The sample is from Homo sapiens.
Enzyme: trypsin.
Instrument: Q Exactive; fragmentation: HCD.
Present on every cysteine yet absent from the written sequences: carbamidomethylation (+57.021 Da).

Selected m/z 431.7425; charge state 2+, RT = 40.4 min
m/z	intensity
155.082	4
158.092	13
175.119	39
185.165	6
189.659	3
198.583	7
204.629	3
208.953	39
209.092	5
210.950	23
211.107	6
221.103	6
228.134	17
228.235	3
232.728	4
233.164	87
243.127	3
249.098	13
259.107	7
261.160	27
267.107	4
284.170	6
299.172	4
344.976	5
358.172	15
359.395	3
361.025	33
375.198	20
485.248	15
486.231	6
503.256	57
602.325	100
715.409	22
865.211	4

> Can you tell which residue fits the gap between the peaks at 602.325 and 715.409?
A gap of 113.084 fits leucine or isoleucine (L/I), residue mass 113.084.

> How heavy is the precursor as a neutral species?
The calculation (m/z − 1.00728) × 2 returns 861.470 Da.

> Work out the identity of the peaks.
y1-NH3 (158.092), y1 (175.119), int(VQ) (228.134), a2 (233.164), y4-H2O^2 (243.127), b2 (261.160), int(VQA) (299.172), y3-NH3 (358.172), y3 (375.198), y4-H2O (485.248), y4-NH3 (486.231), y4 (503.256), y5 (602.325), y6 (715.409)

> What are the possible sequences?
FLVQAER [99%]